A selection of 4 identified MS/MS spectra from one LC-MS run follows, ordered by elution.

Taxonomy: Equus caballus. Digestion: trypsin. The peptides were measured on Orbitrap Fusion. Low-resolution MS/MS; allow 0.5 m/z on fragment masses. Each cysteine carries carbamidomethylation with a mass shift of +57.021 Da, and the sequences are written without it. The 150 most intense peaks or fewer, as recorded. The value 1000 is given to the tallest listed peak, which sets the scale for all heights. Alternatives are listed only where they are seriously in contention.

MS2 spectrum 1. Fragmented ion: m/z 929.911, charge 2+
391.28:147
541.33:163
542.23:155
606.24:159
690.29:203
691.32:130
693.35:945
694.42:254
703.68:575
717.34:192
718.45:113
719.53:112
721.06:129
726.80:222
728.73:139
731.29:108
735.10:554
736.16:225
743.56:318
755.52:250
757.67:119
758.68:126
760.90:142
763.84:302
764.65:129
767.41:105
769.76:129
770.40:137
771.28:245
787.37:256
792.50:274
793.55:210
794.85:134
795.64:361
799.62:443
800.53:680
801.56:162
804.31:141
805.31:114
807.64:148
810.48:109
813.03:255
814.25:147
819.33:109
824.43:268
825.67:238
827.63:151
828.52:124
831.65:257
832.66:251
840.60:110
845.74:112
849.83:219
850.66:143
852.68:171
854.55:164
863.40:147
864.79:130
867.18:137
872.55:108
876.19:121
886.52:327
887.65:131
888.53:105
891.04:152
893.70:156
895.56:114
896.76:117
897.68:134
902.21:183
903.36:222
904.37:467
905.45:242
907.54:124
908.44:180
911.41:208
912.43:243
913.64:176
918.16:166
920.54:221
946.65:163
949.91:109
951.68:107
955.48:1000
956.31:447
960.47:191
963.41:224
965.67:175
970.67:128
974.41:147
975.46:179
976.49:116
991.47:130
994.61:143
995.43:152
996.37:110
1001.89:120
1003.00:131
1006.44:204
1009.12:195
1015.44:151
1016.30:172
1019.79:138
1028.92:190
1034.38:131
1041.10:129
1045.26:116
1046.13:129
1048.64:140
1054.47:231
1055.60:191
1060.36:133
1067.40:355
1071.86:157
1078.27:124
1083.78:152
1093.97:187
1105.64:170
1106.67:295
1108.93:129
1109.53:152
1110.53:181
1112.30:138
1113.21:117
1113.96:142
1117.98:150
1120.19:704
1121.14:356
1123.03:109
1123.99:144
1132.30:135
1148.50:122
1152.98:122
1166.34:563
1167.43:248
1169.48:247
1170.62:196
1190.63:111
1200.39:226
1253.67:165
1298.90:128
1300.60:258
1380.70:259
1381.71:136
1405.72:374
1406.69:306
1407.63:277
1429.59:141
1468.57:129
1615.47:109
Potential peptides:
* GEDQEMDVYVSSQFPK (secure, 99%)
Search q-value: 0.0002
Fragment matches: 955.48: y8, 693.35: y6, 1166.34: b10, 904.37: b8, 956.31: y8 iso1, 1067.40: b9, 792.50: y7, 1300.60: y11, 694.42: y6 iso1, 1167.43: b10 iso1, 1169.48: y10, 905.45: b8 iso1, 1054.47: y9, 690.29: b6, 1170.62: y10 iso1, 1055.60: y9 iso1, 606.24: y5, 391.28: y3, 1429.59: y12, 1468.57: b13, 805.31: b7

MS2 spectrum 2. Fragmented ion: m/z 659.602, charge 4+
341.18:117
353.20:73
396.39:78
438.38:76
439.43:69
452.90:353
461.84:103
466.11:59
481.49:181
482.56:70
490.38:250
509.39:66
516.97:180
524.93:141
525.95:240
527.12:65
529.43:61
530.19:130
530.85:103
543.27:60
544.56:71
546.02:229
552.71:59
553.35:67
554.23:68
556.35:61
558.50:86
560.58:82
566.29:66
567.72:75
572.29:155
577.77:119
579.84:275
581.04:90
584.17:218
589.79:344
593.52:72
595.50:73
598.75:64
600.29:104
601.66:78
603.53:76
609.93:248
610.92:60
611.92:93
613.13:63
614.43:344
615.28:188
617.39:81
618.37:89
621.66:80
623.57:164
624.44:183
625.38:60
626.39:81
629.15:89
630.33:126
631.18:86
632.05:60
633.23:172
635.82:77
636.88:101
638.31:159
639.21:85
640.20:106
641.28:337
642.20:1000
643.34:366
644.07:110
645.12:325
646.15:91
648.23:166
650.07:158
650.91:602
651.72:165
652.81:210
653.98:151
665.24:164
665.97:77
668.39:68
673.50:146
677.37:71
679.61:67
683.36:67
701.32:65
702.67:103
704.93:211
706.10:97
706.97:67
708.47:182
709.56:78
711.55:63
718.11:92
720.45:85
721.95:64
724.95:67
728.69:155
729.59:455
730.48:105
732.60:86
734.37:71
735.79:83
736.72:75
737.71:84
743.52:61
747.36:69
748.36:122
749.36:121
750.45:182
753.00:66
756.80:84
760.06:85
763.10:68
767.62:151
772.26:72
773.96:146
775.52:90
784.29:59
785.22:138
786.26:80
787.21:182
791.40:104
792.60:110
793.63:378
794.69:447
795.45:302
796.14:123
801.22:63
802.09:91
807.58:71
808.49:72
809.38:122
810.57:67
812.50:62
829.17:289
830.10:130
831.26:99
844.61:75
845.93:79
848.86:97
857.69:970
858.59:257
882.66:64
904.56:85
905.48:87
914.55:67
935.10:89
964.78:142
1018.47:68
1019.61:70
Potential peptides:
* SGAHVNAATLGAQETPLHLVALYSSK (secure, 99%)
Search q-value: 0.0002
Protein: Rabankyrin-5 (ANKFY1, A0A9L0SDT5)
Taxon: Equus caballus
Fragment matches: 857.69: y16^2+, 729.59: y13^2+, 793.63: y14^2+, 614.43: y11^2+, 589.79: b13^2+, 829.17: y15^2+, 704.93: b15^2+, 708.47: b8, 964.78: y18^2+, 809.38: b9, 935.10: b19^2+, 709.56: b8 iso1, 353.20: b4, 668.39: y6, 810.57: b9 iso1, 566.29: b6

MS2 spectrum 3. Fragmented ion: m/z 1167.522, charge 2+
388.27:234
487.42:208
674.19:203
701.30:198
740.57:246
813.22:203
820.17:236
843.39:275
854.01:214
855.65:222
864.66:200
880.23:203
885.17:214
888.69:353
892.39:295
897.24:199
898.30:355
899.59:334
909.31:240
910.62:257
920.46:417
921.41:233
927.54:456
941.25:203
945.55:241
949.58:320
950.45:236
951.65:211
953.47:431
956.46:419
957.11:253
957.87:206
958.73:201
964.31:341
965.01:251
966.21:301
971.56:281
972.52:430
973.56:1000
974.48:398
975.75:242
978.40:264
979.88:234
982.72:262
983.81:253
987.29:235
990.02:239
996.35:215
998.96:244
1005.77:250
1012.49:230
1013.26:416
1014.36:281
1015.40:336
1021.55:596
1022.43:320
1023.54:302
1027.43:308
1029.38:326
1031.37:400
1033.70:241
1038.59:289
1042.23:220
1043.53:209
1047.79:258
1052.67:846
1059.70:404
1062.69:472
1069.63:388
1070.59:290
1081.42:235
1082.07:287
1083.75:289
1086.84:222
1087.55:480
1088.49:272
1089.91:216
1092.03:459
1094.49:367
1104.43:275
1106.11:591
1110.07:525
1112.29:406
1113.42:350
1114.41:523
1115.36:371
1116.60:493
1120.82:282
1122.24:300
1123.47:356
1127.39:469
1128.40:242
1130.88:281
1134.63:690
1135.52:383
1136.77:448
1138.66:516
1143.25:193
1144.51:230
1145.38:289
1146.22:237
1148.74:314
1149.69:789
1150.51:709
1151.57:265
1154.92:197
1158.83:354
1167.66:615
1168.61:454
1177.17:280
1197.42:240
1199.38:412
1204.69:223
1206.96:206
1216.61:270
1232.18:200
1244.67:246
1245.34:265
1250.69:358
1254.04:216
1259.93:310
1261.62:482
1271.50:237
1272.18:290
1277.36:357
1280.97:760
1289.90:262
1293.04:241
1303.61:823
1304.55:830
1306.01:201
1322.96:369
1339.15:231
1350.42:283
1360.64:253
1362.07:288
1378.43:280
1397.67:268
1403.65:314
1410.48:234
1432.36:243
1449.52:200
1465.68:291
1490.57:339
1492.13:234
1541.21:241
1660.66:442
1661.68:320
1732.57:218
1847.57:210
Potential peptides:
* TEQDEAGNWSEDEDQIVQLK (probable, 90%)
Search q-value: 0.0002
Protein: Dihydropyrimidine dehydrogenase [NADP(+)] (DPYD, A0A9L0RNT1)
Taxon: Equus caballus
Fragment matches: 1052.67: y18^2+, 1304.55: y11 iso1, 1303.61: y11, 1087.55: y9, 1660.66: y14, 972.52: y8, 1031.37: b9, 1158.83: precursor-H2O^2+, 1661.68: y14 iso1, 843.39: y7, 1088.49: y9 iso1, 1216.61: y10, 388.27: y3, 1847.57: b16, 487.42: y4, 674.19: b6

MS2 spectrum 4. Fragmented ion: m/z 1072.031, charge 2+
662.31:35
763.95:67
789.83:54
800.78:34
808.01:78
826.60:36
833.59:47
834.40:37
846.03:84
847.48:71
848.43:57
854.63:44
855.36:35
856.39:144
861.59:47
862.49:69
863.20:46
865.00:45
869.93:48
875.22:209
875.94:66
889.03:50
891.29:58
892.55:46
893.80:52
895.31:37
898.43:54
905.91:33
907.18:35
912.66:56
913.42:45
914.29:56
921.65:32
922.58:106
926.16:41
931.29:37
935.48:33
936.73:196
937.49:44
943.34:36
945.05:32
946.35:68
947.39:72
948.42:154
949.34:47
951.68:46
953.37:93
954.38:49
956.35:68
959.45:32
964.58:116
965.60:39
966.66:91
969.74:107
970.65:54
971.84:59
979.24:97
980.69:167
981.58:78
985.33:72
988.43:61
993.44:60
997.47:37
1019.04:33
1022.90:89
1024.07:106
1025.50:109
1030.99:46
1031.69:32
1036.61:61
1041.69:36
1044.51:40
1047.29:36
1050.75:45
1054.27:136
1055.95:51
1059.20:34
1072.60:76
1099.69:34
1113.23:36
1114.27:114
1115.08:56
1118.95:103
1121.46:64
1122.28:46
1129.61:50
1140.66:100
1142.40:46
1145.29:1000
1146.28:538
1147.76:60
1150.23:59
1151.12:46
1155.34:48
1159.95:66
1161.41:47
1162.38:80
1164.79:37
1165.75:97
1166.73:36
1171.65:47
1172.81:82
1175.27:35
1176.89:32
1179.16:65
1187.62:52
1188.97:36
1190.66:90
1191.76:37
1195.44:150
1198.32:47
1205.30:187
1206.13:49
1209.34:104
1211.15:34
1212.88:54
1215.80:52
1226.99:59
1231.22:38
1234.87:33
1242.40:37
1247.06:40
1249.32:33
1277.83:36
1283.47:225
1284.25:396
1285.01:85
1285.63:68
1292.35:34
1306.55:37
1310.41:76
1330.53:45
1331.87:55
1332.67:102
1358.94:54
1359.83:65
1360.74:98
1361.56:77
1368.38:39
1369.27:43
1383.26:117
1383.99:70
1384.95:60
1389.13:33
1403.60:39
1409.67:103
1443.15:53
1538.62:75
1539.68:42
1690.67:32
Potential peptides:
* SLFEKEVDELSQNFQTTK (probable, 90%)
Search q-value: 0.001
Protein: Niban apoptosis regulator 1 (NIBAN1, A0A9L0THA7)
Taxon: Equus caballus
Fragment matches: 948.42: b8, 1195.44: y10, 1409.67: y12, 953.37: y8, 1190.66: b10, 1538.62: y13, 954.38: y8 iso1, 949.34: b8 iso1, 1539.68: y13 iso1, 1191.76: b10 iso1